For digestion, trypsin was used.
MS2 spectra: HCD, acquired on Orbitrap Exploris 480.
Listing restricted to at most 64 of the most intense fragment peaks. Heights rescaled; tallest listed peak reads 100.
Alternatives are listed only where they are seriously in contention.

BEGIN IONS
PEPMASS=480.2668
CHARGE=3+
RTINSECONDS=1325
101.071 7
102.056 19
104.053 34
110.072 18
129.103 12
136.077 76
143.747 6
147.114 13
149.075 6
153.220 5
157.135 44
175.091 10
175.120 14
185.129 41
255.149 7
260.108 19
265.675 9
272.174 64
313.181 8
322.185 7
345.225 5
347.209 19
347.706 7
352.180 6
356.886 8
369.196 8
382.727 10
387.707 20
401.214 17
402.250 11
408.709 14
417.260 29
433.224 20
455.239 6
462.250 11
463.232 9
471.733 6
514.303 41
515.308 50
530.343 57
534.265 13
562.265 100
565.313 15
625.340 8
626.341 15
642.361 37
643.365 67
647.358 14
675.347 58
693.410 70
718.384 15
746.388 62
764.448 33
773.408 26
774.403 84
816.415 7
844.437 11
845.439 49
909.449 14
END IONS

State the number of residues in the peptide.
It has 11 residues.

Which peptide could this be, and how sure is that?
RFEELAYLNRK (99%)

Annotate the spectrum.
102.056 Imm-E
129.103 y1-H2O
136.077 Imm-Y
147.114 y1
265.675 y4 2+
347.209 y5 2+
382.727 y6 2+
417.260 y3
433.224 b3
530.343 y4
562.265 b4
647.358 a5
675.347 b5
693.410 y5
746.388 b6
764.448 y6
909.449 b7
Another precursor seems to contribute: LAMQLEPR (2+), giving y1 175.120, b2 185.129, y2 272.174, y3 401.214, y4 514.303, y5 642.361, y6 773.408, y7 844.437